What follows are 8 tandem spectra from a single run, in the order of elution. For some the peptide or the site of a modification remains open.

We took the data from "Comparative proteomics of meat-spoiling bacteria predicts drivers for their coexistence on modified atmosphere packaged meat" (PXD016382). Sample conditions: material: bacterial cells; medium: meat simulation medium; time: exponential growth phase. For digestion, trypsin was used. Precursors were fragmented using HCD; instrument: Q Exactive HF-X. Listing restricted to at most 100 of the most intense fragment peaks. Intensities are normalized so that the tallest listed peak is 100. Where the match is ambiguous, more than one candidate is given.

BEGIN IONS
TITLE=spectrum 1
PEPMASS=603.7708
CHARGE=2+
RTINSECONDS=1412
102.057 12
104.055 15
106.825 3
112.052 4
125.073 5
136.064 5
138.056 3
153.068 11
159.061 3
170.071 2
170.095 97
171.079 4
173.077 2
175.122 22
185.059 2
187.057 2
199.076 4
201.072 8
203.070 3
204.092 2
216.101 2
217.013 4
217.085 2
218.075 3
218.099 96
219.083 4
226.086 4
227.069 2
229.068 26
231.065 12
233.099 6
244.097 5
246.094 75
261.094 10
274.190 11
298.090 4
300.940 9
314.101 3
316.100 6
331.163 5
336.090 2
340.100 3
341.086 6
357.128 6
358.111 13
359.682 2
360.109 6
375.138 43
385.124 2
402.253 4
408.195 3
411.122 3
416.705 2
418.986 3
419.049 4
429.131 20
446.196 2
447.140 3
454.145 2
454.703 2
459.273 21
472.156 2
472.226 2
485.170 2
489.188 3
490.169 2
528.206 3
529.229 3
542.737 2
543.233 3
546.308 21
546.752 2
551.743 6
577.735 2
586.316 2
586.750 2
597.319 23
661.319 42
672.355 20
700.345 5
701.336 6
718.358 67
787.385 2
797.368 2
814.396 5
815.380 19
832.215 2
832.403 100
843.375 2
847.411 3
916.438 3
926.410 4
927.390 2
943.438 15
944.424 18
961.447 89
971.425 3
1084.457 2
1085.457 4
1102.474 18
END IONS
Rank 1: NMENN[Deamidated]GSGQVR
Match probability: 0.95
Monoisotopic mass: 1205.5095 Da | Precursor mass error: +14.5 ppm | Matched intensity: 63% | Bonds covered: 9 of 10
Peak identities:
| m/z | ion |
|---|---|
| 832.40 | y(8) |
| 218.10 | a(2) |
| 961.45 | y(9) |
| 246.09 | b(2) |
| 718.36 | y(7) |
| 375.14 | b(3) |
| 229.07 | b(2)-NH3 |
| 175.12 | y(1) |
| 546.31 | y(5) |
| 459.27 | y(4) |
| 815.38 | y(8)-NH3 |
| 944.42 | y(9)-NH3 |
| 943.44 | y(9)-H2O |
| 104.06 | imm M |
| 358.11 | b(3)-NH3 |
| 102.06 | imm E |
| 274.19 | y(2) |
| 261.09 | internal ME |
| 233.10 | internal ME-CO |
| 701.34 | y(7)-NH3 |
| 357.13 | b(3)-H2O |
| 700.35 | y(7)-H2O |
| 814.40 | y(8)-H2O |
| 244.10 | internal EN |
| 226.09 | internal EN-H2O |
| 402.25 | y(3) |
| 489.19 | b(4) |
| 408.20 | y(8)-NH3^2 |
| 359.68 | y(7)^2 |
| 472.16 | b(4)-NH3 |
| 416.71 | y(8)^2 |
| 216.10 | internal EN-CO |
| 490.17 | internal MENN[Deamidated] |
| 472.23 | y(9)-H2O^2 |
| 546.75 | y(10)^2 |

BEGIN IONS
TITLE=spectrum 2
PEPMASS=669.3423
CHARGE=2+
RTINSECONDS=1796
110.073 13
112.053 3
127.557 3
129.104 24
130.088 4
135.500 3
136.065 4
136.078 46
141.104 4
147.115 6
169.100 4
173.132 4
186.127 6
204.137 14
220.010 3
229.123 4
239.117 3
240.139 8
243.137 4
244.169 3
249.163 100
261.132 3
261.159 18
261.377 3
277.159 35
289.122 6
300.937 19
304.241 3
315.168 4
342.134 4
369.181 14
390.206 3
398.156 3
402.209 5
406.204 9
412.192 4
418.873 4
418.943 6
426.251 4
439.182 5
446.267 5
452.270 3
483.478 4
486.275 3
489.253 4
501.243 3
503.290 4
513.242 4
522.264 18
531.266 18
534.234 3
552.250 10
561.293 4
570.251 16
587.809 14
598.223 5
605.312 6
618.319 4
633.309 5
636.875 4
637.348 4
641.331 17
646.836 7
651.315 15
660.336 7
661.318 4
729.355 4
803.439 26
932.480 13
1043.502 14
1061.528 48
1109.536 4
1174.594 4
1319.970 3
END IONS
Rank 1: YIEEGKDLE[Carbamidomethyl]GK
Match probability: 0.40
Alternative assignments: YIEEGKD[Carbamidomethyl]LEGK 0.20; YIEEGK[Carbamidomethyl]DLEGK 0.15
The peaks do not settle the modification site.
Peak identities (top candidate):
| m/z | ion |
|---|---|
| 249.16 | a(2) |
| 1061.53 | y(9) |
| 136.08 | imm Y |
| 277.16 | b(2) |
| 803.44 | y(7) |
| 129.10 | y(1)-H2O |
| 531.27 | y(9)^2 |
| 522.26 | y(9)-H2O^2 |
| 204.14 | y(2) |
| 587.81 | y(10)^2 |
| 932.48 | y(8) |
| 406.20 | b(3) |
| 660.34 | prec-H2O^2 |
| 186.13 | y(2)-H2O |
| 147.12 | y(1) |
| 618.32 | y(5) |
| 503.29 | y(4) |
| 229.12 | internal DL |
| 130.09 | y(1)-NH3 |
| 243.14 | internal IE |
| 315.17 | internal EGK |
| 390.21 | y(3) |

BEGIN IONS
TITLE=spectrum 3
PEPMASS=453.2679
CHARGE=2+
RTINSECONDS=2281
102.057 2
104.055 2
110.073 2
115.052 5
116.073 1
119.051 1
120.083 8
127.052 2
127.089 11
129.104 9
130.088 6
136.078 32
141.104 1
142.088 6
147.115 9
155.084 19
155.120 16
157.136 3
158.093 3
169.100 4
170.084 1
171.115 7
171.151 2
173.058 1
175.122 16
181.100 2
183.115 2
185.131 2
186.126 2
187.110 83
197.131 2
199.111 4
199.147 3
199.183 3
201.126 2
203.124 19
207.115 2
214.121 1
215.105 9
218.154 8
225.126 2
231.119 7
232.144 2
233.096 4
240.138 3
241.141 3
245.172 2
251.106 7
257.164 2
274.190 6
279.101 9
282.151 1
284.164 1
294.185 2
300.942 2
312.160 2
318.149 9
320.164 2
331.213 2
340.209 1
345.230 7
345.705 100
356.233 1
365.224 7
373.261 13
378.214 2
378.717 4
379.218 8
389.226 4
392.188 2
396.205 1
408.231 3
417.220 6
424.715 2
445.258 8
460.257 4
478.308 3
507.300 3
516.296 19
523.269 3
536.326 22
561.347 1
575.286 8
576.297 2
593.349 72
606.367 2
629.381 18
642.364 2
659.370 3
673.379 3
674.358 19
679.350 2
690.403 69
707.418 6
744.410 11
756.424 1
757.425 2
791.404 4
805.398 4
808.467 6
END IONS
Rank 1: PTTVVNFK
Match probability: 0.90
Monoisotopic mass: 904.5018 Da | Precursor mass error: +21.4 ppm | Matched intensity: 8% | Bonds covered: 7 of 7 | Cleavage: one end was not made by the enzyme
Peak identities:
| m/z | ion |
|---|---|
| 147.12 | y(1) |
| 129.10 | y(1)-H2O |
| 120.08 | imm F |
| 171.12 | a(2) |
| 808.47 | y(7) |
| 130.09 | y(1)-NH3 |
| 707.42 | y(6) |
| 199.11 | b(2) |
| 507.30 | y(4) |
| 408.23 | y(3) |
| 294.19 | y(2) |
| 181.10 | b(2)-H2O |
| 606.37 | y(5) |
| 282.15 | b(3)-H2O |

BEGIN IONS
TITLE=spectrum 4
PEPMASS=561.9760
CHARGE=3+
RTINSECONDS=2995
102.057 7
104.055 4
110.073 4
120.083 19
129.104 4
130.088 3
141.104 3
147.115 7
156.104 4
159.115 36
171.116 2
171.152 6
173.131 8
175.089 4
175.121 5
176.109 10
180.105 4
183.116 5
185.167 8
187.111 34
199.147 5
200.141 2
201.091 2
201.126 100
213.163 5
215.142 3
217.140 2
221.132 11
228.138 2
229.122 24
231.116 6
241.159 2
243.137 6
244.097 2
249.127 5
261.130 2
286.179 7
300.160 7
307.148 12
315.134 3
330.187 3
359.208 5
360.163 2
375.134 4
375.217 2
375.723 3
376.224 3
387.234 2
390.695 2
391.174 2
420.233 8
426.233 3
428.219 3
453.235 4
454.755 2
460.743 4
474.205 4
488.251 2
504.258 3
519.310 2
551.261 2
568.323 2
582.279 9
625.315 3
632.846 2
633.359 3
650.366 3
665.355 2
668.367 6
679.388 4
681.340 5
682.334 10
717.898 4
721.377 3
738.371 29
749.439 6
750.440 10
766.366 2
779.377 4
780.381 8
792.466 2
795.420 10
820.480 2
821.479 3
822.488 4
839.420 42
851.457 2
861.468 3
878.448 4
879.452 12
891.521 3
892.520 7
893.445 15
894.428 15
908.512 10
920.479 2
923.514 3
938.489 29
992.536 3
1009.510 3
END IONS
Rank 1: FTVAENIILGHEPSR picked at isotope +1
Match probability: 0.99
Monoisotopic mass: 1681.8788 Da | Matched intensity: 16% | Bonds covered: 11 of 14
Peak identities:
| m/z | ion |
|---|---|
| 120.08 | imm F |
| 221.13 | a(2) |
| 795.42 | y(7) |
| 908.51 | y(8) |
| 682.33 | y(6) |
| 102.06 | imm E |
| 668.37 | y(12)^2 |
| 231.12 | b(2)-H2O |
| 175.12 | y(1) |
| 249.13 | b(2) |
| 359.21 | y(3) |
| 180.11 | y(3)^2 |
| 110.07 | imm H |
| 717.90 | y(13)^2 |
| 330.19 | b(3)-H2O |
| 625.32 | y(5) |
| 632.85 | y(11)^2 |
| 488.25 | y(4) |
| 568.32 | y(10)^2 |
| 454.76 | y(8)^2 |

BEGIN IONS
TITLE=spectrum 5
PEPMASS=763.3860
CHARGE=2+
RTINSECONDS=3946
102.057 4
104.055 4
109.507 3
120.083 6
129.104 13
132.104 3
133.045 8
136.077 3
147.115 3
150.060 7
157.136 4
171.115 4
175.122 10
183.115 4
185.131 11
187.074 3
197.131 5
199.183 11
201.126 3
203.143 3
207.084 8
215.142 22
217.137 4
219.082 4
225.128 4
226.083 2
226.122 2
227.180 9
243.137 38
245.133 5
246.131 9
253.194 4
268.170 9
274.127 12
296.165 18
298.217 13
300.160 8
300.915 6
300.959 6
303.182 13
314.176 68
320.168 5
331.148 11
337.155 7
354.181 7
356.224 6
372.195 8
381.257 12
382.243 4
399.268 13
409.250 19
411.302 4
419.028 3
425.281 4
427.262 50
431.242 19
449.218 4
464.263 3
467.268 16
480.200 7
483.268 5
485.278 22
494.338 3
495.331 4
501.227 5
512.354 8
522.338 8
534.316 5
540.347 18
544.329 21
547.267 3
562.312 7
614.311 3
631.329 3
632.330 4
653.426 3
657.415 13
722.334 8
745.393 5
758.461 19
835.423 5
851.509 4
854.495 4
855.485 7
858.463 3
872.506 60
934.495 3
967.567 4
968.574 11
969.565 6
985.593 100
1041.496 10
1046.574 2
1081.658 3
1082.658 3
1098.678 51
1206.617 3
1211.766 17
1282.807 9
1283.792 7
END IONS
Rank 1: ENKIPFFGIC[Carbamidomethyl]LGM
Match probability: 0.60
Peak identities:
| m/z | ion |
|---|---|
| 485.28 | b(4) |
| 467.27 | b(4)-H2O |
| 1041.50 | y(9) |
| 207.08 | y(2) |
| 133.05 | imm C(cam) |
| 372.20 | b(3) |
| 150.06 | y(1) |
| 480.20 | y(4) |
| 354.18 | b(3)-H2O |
| 120.08 | imm F |
| 320.17 | y(3) |
| 102.06 | a(1) |
| 104.06 | imm M |
| 858.46 | b(7)-H2O |
| 1206.62 | b(10) |
| 1046.57 | b(9) |
| 226.08 | b(2)-H2O |

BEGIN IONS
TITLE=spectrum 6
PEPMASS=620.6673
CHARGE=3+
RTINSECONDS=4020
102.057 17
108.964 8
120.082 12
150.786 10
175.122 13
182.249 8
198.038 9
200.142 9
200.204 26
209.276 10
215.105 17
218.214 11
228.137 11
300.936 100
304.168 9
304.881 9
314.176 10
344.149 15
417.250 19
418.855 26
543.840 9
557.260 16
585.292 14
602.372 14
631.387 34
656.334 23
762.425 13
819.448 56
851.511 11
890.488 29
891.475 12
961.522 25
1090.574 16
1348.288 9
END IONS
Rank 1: VDEVAAAIEAAGMTIIER picked at isotope +1
Match probability: 0.99
Monoisotopic mass: 1857.9506 Da | Matched intensity: 49% | Bonds covered: 13 of 17
Peak identities:
| m/z | ion |
|---|---|
| 819.45 | y(7) |
| 631.39 | y(5) |
| 890.49 | y(8) |
| 961.52 | y(9) |
| 656.33 | b(7) |
| 417.25 | y(3) |
| 215.11 | b(2) |
| 102.06 | imm E |
| 1090.57 | y(10) |
| 344.15 | b(3) |
| 585.29 | b(6) |
| 175.12 | y(1) |
| 762.43 | y(6) |
| 314.18 | internal AIE |
| 304.17 | y(2) |

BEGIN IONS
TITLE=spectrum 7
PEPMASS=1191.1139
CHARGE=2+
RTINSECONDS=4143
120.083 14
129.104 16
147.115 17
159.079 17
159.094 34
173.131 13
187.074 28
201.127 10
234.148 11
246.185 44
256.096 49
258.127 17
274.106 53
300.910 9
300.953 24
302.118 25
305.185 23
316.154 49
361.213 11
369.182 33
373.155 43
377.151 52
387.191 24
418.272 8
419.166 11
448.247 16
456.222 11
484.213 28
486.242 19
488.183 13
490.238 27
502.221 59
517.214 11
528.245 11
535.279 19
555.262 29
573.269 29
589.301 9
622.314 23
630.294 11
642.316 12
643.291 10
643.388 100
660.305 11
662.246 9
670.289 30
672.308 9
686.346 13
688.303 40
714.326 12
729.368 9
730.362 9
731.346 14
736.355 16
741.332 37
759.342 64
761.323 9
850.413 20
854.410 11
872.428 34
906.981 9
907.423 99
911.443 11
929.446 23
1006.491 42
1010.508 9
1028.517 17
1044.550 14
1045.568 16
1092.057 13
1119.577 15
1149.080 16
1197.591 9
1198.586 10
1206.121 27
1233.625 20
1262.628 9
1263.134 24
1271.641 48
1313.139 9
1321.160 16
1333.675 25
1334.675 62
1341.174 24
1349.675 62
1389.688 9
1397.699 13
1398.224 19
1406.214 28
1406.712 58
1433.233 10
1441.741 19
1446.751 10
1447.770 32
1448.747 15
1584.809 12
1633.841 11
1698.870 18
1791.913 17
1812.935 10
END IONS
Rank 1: NDFLVSAWLGTMGC[Carbamidomethyl]ALPGAIASK picked at isotope +2
Match probability: 0.99
Monoisotopic mass: 2378.1763 Da | Matched intensity: 18% | Bonds covered: 10 of 22
Peak identities:
| m/z | ion |
|---|---|
| 643.39 | y(7) |
| 1334.68 | y(14) isotope |
| 377.15 | b(3) |
| 159.09 | imm W |
| 490.24 | b(4) |
| 1333.68 | y(14) |
| 305.19 | y(3) |
| 147.12 | y(1) |
| 129.10 | y(1)-H2O |
| 120.08 | imm F |
| 234.15 | y(2) |
| 1446.75 | y(15) |
| 729.37 | b(7)-H2O |
| 589.30 | b(5) |
| 418.27 | y(4) |

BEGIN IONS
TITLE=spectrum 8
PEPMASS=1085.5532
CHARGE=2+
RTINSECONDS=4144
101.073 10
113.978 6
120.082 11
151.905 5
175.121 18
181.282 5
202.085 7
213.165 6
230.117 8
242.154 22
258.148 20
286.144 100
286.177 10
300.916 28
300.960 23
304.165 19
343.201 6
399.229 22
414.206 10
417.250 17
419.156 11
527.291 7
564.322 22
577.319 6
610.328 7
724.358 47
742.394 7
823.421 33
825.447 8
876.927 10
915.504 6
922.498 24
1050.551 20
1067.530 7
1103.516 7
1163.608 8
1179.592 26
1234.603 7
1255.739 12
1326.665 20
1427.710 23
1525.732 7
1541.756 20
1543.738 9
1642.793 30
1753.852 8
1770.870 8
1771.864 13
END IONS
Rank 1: DGIIQTNTFEQVVC[Carbamidomethyl]FIER picked at isotope +1
Match probability: 0.99
Monoisotopic mass: 2168.0572 Da | Matched intensity: 76% | Bonds covered: 15 of 17
Peak identities:
| m/z | ion |
|---|---|
| 286.14 | b(3) |
| 724.36 | y(5) |
| 823.42 | y(6) |
| 1642.79 | y(13) |
| 1179.59 | y(9) |
| 922.50 | y(7) |
| 1427.71 | y(11) |
| 242.15 | internal IQ |
| 399.23 | b(4) |
| 564.32 | y(4) |
| 258.15 | a(3) |
| 1541.76 | y(12) |
| 1326.67 | y(10) |
| 1050.55 | y(8) |
| 304.17 | y(2) |
| 175.12 | y(1) |
| 417.25 | y(3) |
| 1771.86 | y(14) isotope |
| 120.08 | imm F |
| 876.93 | y(14)-H2O^2 |
| 101.07 | imm Q |
| 1770.87 | y(14) |
| 1753.85 | y(14)-NH3 |
| 230.12 | internal QT |
| 527.29 | b(5) |
| 742.39 | b(7) |
| 610.33 | b(6)-H2O |
| 343.20 | internal IQT |